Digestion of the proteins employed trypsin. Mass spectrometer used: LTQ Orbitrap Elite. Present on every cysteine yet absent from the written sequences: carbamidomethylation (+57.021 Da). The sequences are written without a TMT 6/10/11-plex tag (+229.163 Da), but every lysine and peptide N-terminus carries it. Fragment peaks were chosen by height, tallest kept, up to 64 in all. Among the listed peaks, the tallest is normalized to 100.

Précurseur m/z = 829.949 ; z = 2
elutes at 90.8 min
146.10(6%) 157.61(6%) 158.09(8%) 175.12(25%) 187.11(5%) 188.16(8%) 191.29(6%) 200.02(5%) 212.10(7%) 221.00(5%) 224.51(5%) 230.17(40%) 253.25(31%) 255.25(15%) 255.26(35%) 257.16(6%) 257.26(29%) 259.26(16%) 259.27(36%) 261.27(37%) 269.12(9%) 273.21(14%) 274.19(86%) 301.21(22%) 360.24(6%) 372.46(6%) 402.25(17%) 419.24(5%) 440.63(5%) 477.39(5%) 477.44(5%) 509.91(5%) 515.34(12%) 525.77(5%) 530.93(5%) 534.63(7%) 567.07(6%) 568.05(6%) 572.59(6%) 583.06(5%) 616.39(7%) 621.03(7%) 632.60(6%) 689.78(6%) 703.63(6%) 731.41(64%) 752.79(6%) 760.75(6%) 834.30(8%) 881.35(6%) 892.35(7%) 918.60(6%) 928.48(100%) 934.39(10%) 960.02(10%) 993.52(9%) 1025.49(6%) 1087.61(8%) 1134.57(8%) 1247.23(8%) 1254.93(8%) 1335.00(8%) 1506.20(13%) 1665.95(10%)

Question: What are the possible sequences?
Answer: ATLTDPNGATVDVR (99%)

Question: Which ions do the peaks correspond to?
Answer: y1-NH3 at 158.09 | y1 at 175.12 | internal PN at 212.10 | tag ion at 230.17 | y2-NH3 at 257.16 | internal PNG at 269.12 | a1 at 273.21 | y2 at 274.19 | b1 at 301.21 | b2 at 402.25 | b3 at 515.34 | b4 at 616.39 | b5 at 731.41 | y9 at 928.48 | y10-H2O at 1025.49

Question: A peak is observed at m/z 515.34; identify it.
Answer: At m/z 515.34: b3, corresponding to the first 3 residues (ATL), charge 1+.

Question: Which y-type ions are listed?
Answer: y1, y2 and y9.

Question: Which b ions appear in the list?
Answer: b1, b2, b3, b4 and b5.